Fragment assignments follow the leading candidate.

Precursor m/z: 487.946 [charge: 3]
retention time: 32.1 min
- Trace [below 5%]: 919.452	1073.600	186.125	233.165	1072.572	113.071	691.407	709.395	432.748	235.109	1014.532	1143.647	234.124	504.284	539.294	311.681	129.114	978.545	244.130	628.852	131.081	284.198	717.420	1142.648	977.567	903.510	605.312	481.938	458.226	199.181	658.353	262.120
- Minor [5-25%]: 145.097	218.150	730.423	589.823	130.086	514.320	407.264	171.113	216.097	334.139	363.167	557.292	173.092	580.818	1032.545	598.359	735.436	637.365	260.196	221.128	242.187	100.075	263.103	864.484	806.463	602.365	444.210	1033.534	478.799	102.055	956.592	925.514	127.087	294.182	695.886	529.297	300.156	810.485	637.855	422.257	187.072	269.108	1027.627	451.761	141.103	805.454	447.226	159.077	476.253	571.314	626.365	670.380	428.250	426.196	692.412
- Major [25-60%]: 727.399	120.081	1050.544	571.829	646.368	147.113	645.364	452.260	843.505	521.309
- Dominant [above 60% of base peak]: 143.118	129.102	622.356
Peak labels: 147.113 = y1 +K | 260.196 = y2 +I | 407.264 = y3 +F | 521.309 = y4 +N | 622.356 = y5 +T | 311.681 = y5(2+) | 735.436 = y6 +L | 864.484 = y7 +E | 432.748 = y7(2+) | 1050.544 = y9 +GE | 589.823 = y10(2+) +K | 646.368 = y11(2+) +L | 171.113 = b2 +GL | 284.198 = b3 +L | 598.359 = b6 +KGE | 727.399 = b7 +E | 129.102 = y1-H2O | 130.086 = y1-NH3 | 242.187 = y2-H2O | 504.284 = y4-NH3 | 717.420 = y6-H2O | 1032.545 = y9-H2O | 1033.534 = y9-NH3 | 580.818 = y10-H2O(2+) | 637.365 = y11-H2O(2+) | 637.855 = y11-NH3(2+) | 709.395 = b7-H2O | 143.118 = a2 | 481.938 = p-H2O(3+) | 159.077 = int(GE-CO) | 186.125 = int(KG) | 187.072 = int(GE) | 216.097 = int(TN) | 234.124 = int(NF-CO) | 262.120 = int(NF) | 363.167 = int(TNF) | 428.250 = int(LKGE) | 444.210 = int(KGEE) | 458.226 = int(ELTN) | 476.253 = int(LTNF) | 102.055 = E immonium | 120.081 = F immonium
Proposed sequence: GLLKGEELTNFIK (prob. 0.90)
Modifications: none
Elemental formula: C67H112N16O20
Calculated monoisotopic mass: 1460.8239 Da
Cleavages seen: 10 of 12
From protein: Chaperone protein HtpG (Celly_0492, F0R9Z8)
Residues: 610-622
Measured neutral mass: 1460.816 Da
Probably mixed in: ATFDALLQIRDAK [z=3] - 173.092 = b2 | 218.150 = y2 | 602.365 = y5 | 730.423 = y6 | 843.505 = y7 | 956.592 = y8 | 1027.627 = y9 | 1142.648 = y10

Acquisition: The study covers Cellulophaga lytica and Pseudosulfitobacter pseudonitzschiae. Sample conditions: material: cells from agar colonies; medium: RMAR agar (1.2% agar). Protease: trypsin. Fragment spectra were generated by HCD and measured on Orbitrap Exploris 480.